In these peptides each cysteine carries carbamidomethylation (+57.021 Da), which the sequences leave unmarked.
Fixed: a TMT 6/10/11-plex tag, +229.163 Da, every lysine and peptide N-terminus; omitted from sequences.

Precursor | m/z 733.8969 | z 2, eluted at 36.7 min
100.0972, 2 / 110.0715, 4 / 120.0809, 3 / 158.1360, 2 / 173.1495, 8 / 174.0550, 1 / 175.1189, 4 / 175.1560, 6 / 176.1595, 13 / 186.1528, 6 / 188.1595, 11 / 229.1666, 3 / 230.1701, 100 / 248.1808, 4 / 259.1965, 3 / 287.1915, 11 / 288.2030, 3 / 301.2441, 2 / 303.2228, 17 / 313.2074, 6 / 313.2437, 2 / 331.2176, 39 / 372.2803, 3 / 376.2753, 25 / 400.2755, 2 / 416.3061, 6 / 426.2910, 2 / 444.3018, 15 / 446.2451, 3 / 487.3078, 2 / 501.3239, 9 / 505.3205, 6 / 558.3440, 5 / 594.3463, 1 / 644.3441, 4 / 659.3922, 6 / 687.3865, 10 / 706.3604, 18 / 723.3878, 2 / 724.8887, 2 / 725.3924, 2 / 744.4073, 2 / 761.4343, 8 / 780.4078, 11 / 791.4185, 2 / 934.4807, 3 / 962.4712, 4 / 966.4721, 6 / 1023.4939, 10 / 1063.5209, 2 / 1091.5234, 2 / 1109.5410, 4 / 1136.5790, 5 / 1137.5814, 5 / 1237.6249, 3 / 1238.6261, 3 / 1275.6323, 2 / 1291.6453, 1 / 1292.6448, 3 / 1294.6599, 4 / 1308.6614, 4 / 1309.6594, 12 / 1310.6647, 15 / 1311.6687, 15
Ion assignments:
230.17,tag ion
303.22,a(1)
331.22,b(1)
376.28,y(1)
416.31,a(2)
426.29,b(2)-18
444.30,b(2)
487.31,y(2)-18
501.32,b(3)
505.32,y(2)
558.34,b(4)
659.39,a(5)
687.39,b(5)
706.36,y(3)-17
723.39,y(3)
724.89,p-18^2
725.39,p-18^2 isotope
744.41,b(6)
780.41,y(4)
934.48,a(7)
962.47,b(7)
966.47,y(6)
1023.49,y(7)
1063.52,a(8)
1091.52,b(8)
1136.58,y(8)
1137.58,y(8) isotope
Ranking:
1. TLGGEGW[Dioxidation]EK (confidence 0.90)
Modifications: dioxidation on W7 | Theoretical neutral mass: 1465.7819 Da | Precursor error: -1.8 ppm | Observed mass: 1465.779 Da | Residues the ladder does not order: none

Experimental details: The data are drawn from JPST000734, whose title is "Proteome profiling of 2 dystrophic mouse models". This sample is of Mus musculus origin. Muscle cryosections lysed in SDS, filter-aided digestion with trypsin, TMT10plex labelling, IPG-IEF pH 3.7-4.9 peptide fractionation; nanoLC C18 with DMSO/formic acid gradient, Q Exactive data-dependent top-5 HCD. Protease for the digest: trypsin. Mass spectrometer Q Exactive, fragmentation HCD.